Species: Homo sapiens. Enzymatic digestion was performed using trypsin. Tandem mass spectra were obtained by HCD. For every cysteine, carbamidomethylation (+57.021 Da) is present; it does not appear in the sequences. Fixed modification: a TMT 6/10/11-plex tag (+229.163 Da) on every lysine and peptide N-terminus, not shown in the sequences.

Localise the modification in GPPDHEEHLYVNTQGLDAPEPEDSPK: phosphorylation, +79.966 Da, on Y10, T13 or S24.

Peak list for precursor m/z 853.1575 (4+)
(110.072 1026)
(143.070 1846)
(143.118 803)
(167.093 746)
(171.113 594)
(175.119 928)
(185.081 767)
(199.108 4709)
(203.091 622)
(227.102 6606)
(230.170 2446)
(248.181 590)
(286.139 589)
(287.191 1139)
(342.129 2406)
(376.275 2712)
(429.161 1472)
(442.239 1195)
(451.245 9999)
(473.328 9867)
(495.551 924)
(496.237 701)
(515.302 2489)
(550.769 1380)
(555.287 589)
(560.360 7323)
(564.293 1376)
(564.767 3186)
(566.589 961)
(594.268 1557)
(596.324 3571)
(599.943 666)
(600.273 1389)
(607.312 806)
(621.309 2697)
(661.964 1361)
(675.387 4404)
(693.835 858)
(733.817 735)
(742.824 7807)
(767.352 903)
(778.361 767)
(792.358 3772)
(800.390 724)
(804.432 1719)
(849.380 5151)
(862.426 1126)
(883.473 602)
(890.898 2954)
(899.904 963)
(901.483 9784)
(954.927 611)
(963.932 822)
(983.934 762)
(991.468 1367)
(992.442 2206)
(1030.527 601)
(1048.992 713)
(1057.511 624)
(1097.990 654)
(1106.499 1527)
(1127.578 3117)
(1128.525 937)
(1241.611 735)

The ions b10 2+ at 742.824, b11 2+ at 792.358 and b12 2+ at 849.380 fit Y10 and not T13. The fragment evidence, y6 2+ at 451.245, b10 2+ at 742.824 and y6 at 901.483, agrees with Y10 but not with S24. The peptide is GPPDHEEHLY[Phospho]VNTQGLDAPEPEDSPK, with the modification on Y10.

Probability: 99%
Ions assigned: y6 2+ (451.245), y2 (473.328), y6 (901.483), b10 2+ (742.824), y3 (560.360), int PE (227.102), b12 2+ (849.380), int PE-CO (199.108), y4 (675.387), b11 2+ (792.358), b4 (596.324), b8 2+ (564.767), y8 (1127.578), b13-H2O 2+ (890.898), y1 (376.275), b9 2+ (621.309), intact tag (230.170), int PED (342.129), b15 2+ (992.442), y5 (804.432), b17 2+ (1106.499), int PEDS (429.161), b13 3+ (600.273), y8 2+ (564.293), b7 (991.468), b15 3+ (661.964), y6-H2O 2+ (442.239), b1 (287.191), b6 (862.426), H immonium (110.072), b13 2+ (899.904), b12 3+ (566.589), b8 (1128.525), b10 3+ (495.551), b14 2+ (963.932), int GL-CO (143.118), b15-NH3 2+ (983.934), b10-H2O 2+ (733.817), b9 (1241.611), b16 2+ (1048.992), b7 2+ (496.237), b17-NH3 2+ (1097.990), b14-H2O 2+ (954.927), y6-H2O (883.473), y7 (1030.527), int GL (171.113), int GLD (286.139), y8-H2O 2+ (555.287)